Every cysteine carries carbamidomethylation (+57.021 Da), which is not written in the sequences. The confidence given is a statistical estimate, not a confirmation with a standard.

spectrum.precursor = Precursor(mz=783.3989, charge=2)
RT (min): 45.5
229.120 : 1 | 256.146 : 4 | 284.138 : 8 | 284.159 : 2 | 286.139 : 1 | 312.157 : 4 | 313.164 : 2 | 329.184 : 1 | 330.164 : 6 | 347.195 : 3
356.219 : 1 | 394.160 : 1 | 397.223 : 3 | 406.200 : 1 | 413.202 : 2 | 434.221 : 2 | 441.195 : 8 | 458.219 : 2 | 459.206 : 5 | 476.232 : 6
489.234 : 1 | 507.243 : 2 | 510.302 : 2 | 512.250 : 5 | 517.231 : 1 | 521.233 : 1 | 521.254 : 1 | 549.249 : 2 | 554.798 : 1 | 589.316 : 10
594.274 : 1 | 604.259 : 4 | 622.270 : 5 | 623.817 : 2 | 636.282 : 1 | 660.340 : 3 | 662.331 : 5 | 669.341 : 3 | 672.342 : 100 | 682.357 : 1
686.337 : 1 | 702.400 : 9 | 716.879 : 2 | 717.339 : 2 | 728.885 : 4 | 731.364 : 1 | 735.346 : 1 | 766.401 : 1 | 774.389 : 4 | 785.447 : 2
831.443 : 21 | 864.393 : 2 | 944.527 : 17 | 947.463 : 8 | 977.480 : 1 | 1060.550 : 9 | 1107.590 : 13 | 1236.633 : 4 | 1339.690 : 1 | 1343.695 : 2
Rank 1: DLTEYLELLEEAK, probability 0.99
Mass error: -2.5 ppm | Explained intensity: 45% | Cleavages seen: 9 of 12 | Protein match: Threonine--tRNA ligase (thrS, A0ABY0M127) | Residues: 225-237
Annotated peaks: b_2 (229.120) | b_3-H2O (312.157) | y_3-H2O (329.184) | b_3 (330.164) | y_3 (347.195) | LEL internal (356.219) | TEY internal (394.160) | b_4-H2O (441.195) | y_4-H2O (458.219) | b_4 (459.206) | y_4 (476.232) | LTEY internal (507.243) | y_5 (589.316) | a_5 (594.274) | b_5-H2O (604.259) | b_5 (622.270) | y_11-H2O++ (660.340) | y_11++ (669.341) | y_6 (702.400) | y_12-H2O++ (716.879) | b_6-H2O (717.339) | b_6 (735.346) | parent-H2O++ (774.389) | y_7 (831.443) | b_7 (864.393) | y_8 (944.527) | b_8 (977.480) | y_9 (1107.590) | y_10 (1236.633)

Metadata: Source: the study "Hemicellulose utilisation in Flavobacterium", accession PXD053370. The analysed material came from Flavobacterium sp. F52. Recorded for this sample: strain: DSM2064 (UW101); material: whole cells; medium: minimal A medium with xyloglucan. Protein digestion was performed with trypsin. Instrument for these spectra: Orbitrap Fusion.